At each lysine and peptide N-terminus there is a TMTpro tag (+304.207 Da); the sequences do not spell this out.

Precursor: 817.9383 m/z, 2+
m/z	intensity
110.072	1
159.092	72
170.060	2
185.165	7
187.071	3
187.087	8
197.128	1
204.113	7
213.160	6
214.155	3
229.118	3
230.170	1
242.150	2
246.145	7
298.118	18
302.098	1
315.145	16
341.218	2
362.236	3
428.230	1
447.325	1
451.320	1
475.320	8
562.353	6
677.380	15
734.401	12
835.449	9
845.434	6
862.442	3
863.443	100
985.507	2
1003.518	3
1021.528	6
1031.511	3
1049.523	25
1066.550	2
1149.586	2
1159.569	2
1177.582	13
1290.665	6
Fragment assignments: 863.443 (b6), 159.092 (W immonium), 1049.523 (b7), 315.145 (internal WQ), 677.380 (b4), 1177.582 (b8), 734.401 (b5), 835.449 (a6), 475.320 (b2), 246.145 (y2), 185.165 (internal LV-CO), 562.353 (b3), 845.434 (b6-H2O), 1290.665 (b9), 1021.528 (a7), 213.160 (internal LV), 1031.511 (b7-H2O), 187.071 (internal GE), 229.118 (y2-NH3), 362.236 (b1), 214.155 (internal QL-CO), 242.150 (internal QL), 1159.569 (b8-H2O), 1149.586 (a8), 341.218 (internal QLV), 447.325 (a2), 302.098 (internal DGE), 428.230 (internal WQL)
Top hit: GLSDGEWQLVLN (99%)
Modified residues: only the fixed ones | Calculated monoisotopic mass: 1633.8636 Da | Explained intensity: 88% | Bond coverage: 10 of 11 | Protein's organism: Homo sapiens | Specificity: one end was not made by the enzyme | Order not fixed by the main ion series: L11-N12

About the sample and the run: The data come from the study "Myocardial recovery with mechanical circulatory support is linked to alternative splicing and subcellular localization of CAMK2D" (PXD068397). Species sampled: Homo sapiens. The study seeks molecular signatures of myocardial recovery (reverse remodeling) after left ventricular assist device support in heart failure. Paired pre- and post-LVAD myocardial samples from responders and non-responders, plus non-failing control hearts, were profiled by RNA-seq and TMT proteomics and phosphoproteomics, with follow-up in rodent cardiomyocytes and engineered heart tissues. Proteins were digested with trypsin. MS instrument: Q Exactive HF-X. Fragment peaks have been charge-reduced to 1+ wherever their charge could be determined.